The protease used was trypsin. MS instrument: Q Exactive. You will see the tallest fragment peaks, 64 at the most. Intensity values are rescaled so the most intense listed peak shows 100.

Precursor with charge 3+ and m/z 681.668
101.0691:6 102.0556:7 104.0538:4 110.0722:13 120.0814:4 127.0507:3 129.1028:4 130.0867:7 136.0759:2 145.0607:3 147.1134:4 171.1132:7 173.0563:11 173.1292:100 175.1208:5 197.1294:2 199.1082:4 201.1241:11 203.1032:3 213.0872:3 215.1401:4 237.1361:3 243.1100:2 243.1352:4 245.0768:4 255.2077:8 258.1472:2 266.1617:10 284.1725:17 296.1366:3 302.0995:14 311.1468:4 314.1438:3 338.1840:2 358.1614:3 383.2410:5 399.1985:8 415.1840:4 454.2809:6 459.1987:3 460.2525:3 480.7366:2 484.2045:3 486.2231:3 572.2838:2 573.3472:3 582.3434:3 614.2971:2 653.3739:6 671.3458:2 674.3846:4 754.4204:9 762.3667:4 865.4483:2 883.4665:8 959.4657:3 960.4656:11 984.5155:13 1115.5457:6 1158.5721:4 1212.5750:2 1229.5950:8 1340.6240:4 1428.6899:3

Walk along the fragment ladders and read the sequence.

The precursor ion at m/z 681.668 carries charge 3+, so its neutral mass is 2041.982 Da.

From the C-terminus, the y series, with water plus one proton (19.018) as its origin:
y1 147.1134: +128.0956 = K
y2 284.1725: +137.0591 = H
y3 383.2410: +99.0685 = V
y4 454.2809: +71.0399 = A
y5 582.3434: +128.0625 = Q
y6 653.3739: +71.0305 = A
y7 754.4204: +101.0465 = T
y8 883.4665: +129.0461 = E
y9 984.5155: +101.0490 = T
y10 1115.5457: +131.0302 = M
y11 1229.5950: +114.0493 = N
y13 1428.6899: +199.0949 = a mass that would fit A + Q
Whole peptide (MH+) minus the last y ion: 614.30 = a stretch that the mass alone does not identify

From a start of one proton (1.007), the b ions read from the N-terminal end:
b2 201.1241: +200.1168 = a mass that would fit L/I + S, or T + V
b3 258.1472: +57.0231 = G

b 258.1472 plus y 1428.6899 differs from the neutral mass plus two protons by 357.16 = a stretch that the mass alone does not identify

Combined: <gap 200.1168>G<gap 357.16><gap 199.0949>NMTETAQAVHK. These steps give only the mass of each gap.

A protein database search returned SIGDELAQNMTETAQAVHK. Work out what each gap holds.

SI accounts for the 200.1168 gap (calc. 200.116).
DEL accounts for the 357.16 gap (calc. 357.154).
AQ accounts for the 199.0949 gap (calc. 199.096).
The peptide's calculated mass is 2041.974 Da.

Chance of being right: 0.99
Peak identities: 102.0556 is imm(E), 104.0538 is imm(M), 110.0722 is imm(H), 129.1028 is y(1)-H2O, 130.0867 is y(1)-NH3, 145.0607 is int(GD-CO), 147.1134 is y(1), 171.1132 is int(IG), 173.0563 is int(GD), 173.1292 is a(2), 201.1241 is b(2), 215.1401 is int(EL-CO), 237.1361 is int(VH), 243.1100 is int(QN), 243.1352 is int(EL), 245.0768 is int(DE), 258.1472 is b(3), 266.1617 is y(2)-H2O, 284.1725 is y(2), 302.0995 is int(GDE), 358.1614 is int(DEL), 383.2410 is y(3), 415.1840 is int(IGDE), 454.2809 is y(4), 484.2045 is b(5)-H2O, 582.3434 is y(5), 653.3739 is y(6), 754.4204 is y(7), 865.4483 is y(8)-H2O, 883.4665 is y(8), 984.5155 is y(9), 1115.5457 is y(10), 1212.5750 is y(11)-NH3, 1229.5950 is y(11), 1340.6240 is y(12)-NH3, 1428.6899 is y(13)